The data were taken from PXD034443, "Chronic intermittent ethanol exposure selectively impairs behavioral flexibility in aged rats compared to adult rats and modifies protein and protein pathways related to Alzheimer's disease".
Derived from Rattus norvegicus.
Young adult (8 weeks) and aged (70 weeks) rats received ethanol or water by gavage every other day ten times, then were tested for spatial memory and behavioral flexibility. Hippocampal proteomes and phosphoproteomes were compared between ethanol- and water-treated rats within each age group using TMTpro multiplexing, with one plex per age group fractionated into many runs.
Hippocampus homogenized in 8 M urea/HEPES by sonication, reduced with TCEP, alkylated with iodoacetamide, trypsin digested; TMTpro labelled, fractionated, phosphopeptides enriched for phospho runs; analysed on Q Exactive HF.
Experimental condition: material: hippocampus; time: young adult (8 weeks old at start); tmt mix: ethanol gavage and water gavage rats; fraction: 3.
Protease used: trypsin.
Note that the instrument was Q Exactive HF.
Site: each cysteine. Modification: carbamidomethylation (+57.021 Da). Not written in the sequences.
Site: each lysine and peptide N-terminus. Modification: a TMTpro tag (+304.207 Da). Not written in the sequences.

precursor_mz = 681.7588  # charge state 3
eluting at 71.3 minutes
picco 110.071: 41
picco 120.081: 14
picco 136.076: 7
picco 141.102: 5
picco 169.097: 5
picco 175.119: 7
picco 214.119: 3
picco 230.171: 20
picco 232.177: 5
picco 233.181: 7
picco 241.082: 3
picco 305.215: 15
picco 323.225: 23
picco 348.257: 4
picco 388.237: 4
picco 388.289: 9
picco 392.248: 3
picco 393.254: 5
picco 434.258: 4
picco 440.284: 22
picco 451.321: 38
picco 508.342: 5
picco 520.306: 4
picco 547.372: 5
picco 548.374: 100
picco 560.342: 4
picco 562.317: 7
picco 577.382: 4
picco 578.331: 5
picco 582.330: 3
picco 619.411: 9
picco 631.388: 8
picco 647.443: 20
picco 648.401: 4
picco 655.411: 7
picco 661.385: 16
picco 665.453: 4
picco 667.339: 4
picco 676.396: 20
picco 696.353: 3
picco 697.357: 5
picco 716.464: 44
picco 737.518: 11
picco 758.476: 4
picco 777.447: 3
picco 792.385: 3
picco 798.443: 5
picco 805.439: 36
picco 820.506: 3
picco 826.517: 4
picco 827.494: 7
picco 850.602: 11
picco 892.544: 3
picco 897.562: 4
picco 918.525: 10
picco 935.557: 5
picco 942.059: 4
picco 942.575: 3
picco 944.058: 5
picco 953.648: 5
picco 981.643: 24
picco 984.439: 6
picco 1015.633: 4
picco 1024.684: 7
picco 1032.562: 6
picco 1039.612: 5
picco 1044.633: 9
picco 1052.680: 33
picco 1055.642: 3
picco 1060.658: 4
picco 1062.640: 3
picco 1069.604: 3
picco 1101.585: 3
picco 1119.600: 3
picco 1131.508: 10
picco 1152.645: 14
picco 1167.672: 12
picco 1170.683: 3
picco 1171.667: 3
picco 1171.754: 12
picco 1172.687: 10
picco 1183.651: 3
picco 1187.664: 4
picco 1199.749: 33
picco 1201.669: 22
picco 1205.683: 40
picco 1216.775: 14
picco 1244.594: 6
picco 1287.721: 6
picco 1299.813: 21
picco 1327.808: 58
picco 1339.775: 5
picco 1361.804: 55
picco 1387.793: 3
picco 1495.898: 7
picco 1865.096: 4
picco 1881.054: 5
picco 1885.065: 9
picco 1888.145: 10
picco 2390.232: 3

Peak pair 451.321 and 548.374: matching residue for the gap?
Peak-to-peak difference 97.053; matches proline (P), residue mass 97.053.

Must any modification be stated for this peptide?
None to report.

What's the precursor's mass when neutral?
2042.255 Da, found by subtracting 1.00728 from the m/z and multiplying the difference by 3.

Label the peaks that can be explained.
y1+ +K = 451.321, y2+ +P = 548.374, y3+ +A = 619.411, y4+ +P = 716.464, b1+ +K = 737.518, b2+ +L = 850.602, b3+ +M = 981.643, b4+ +A = 1052.680, b5+ +F = 1199.749, b6+ +Q = 1327.808, b8+ +PA = 1495.898, y5-NH3+ = 827.494, a3+ = 953.648, a4+ = 1024.684, a5+ = 1171.754, a6+ = 1299.813, Imm-F = 120.081, intact tag = 305.215

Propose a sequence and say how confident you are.
KLMAFQPAPK, 0.99

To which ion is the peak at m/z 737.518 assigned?
m/z 737.518 corresponds to b1+, i.e. the first residue (K), charge 1+.

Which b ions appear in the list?
b1, b2, b3, b4, b5, b6 and b8.